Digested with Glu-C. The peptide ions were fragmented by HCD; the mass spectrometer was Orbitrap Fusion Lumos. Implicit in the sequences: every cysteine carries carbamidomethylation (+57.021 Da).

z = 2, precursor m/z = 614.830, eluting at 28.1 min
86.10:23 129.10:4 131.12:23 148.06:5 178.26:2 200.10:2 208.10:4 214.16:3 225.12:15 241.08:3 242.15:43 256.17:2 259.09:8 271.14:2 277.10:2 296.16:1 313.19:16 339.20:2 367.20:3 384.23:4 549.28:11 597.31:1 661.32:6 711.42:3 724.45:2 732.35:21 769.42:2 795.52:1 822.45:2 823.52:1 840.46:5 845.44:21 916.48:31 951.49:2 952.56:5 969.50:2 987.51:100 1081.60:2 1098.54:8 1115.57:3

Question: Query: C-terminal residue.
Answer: Glutamate [E].

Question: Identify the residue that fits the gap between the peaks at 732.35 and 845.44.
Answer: gap=113.09; residue=leucine or isoleucine (L/I); residue mass=113.08

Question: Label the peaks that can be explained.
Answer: y1 +E = 148.06; y2 +E = 277.10; y5 +RVE = 661.32; y6 +A = 732.35; y7 +L = 845.44; y8 +A = 916.48; y9 +A = 987.51; y10 +Q = 1115.57; b2 +LQ = 242.15; b3 +A = 313.19; b4 +A = 384.23; b7 +LAR = 724.45; b8 +V = 823.52; b9 +E = 952.56; b10 +E = 1081.60; y2-H2O = 259.09; y9-H2O = 969.50; y10-NH3 = 1098.54; y10-H2O^2 = 549.28; b2-NH3 = 225.12; b3-NH3 = 296.16; b4-NH3 = 367.20; a2 = 214.16; a8 = 795.52; int QA = 200.10; int AAL = 256.17; int QAA = 271.14; L/I immonium = 86.10

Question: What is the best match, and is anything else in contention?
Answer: LQAALARVEEE (99%)

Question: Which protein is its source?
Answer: Myosin-9 (MYH9, P35579), residues 1085 to 1095.

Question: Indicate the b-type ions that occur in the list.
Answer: b2, b3, b4, b7, b8, b9 and b10.

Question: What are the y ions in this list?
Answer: y1, y2, y5, y6, y7, y8, y9 and y10.

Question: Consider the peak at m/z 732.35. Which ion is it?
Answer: The peak at m/z 732.35 comes from y6, that is, the last 6 residues (ARVEEE), charge 1+.